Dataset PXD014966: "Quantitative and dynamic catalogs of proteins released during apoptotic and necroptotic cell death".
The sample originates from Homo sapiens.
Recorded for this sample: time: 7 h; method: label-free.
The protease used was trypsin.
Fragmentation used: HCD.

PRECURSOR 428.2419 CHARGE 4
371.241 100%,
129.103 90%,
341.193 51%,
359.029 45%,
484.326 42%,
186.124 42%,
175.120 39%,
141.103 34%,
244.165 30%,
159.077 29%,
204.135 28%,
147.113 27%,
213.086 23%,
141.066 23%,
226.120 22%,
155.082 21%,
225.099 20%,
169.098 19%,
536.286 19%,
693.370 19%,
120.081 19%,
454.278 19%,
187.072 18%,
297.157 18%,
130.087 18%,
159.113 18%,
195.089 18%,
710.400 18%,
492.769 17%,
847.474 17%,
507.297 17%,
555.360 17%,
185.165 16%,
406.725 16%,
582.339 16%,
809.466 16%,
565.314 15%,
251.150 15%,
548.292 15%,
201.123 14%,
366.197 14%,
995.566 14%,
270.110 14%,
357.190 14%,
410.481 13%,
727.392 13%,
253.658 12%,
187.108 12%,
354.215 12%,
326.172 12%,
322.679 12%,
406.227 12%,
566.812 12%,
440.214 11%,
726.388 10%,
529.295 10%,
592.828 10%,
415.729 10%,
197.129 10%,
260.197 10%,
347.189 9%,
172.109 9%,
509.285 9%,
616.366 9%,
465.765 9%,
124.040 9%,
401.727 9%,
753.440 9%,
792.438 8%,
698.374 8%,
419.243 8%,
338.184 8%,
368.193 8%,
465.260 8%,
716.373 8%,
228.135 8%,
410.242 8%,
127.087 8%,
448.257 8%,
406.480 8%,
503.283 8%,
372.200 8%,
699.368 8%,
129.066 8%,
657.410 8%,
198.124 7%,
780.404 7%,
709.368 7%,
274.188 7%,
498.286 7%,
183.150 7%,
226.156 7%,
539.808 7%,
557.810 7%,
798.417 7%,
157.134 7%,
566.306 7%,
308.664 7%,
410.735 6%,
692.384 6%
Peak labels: y_1 +K 147.113, y_2 +G 204.135, y_3 +H 341.193, y_4 +L 454.278, y_5 +Q 582.339, y_6 +Q 710.400, y_7 +V 809.466, y_9 +SV 995.566, y_9++ 498.286, y_10++ +H 566.812, y_12+++ +PL 448.257, y_15++++ +PQA 410.481, b_2 +AP 169.098, b_3 +Q 297.157, b_4 +A 368.193, y_1-H2O 129.103, y_1-NH3 130.087, y_2-H2O 186.124, y_2-NH3 187.108, y_5-NH3 565.314, y_6-NH3 693.370, y_6-NH3++ 347.189, y_7-NH3 792.438, y_10-H2O++ 557.810, a_2 141.103, internal LHS 338.184, internal QAPL 410.242, internal APLH 419.243, internal PQAPL 507.297, y_15++++ isotope 410.735
Best match: APQAPLHSVVQQLHGK (prob. 99%)
Calculated monoisotopic mass: 1708.9373 Da
Matched intensity: 36%
Protein match: Ribosomal protein S6 kinase alpha-1 (RPS6KA1, Q15418)
Residues: 395-410
Taxon: Homo sapiens
Residues the ladder does not order: P5-L6, S8-V9